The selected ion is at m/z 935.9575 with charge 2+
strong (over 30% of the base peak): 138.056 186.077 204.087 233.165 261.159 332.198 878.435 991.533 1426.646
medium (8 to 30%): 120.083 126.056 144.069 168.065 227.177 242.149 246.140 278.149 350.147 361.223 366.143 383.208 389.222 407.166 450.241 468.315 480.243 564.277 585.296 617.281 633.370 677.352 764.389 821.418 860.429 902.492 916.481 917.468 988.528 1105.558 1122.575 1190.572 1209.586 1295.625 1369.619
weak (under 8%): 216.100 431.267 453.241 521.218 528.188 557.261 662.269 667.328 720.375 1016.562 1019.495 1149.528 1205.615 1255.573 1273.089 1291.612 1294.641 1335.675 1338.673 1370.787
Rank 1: FLALGC(cam)SMLGGSLNTAMK (90%)
Mods: carbamidomethylation on C6; Calculated monoisotopic mass: 1869.9151 Da; Precursor error: -7.8 ppm; Intensity explained: 47%; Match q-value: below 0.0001; Organism: Sus scrofa; Residues whose order the peaks leave open: F1-L2, T15-A16, M17-K18
Peak assignments: y9 = 878.435, y14 = 1426.646, b2 = 261.159, y10 = 991.533, b3 = 332.198, a2 = 233.165, y13 = 1369.619, y12 = 1209.586, y11 = 1122.575, y8 = 821.418, y5 = 564.277, y11-NH3 = 1105.558, y4 = 450.241, y6 = 677.352, ALG internal = 242.149, Imm-F = 120.083, y9-H2O = 860.429, y7 = 764.389, y2 = 278.149

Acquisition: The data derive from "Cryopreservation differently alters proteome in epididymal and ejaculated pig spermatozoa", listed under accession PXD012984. The sample under study is from Sus scrofa domesticus. Sample details: material: spermatozoa. Enzyme: trypsin. MS/MS acquired on TripleTOF 5600.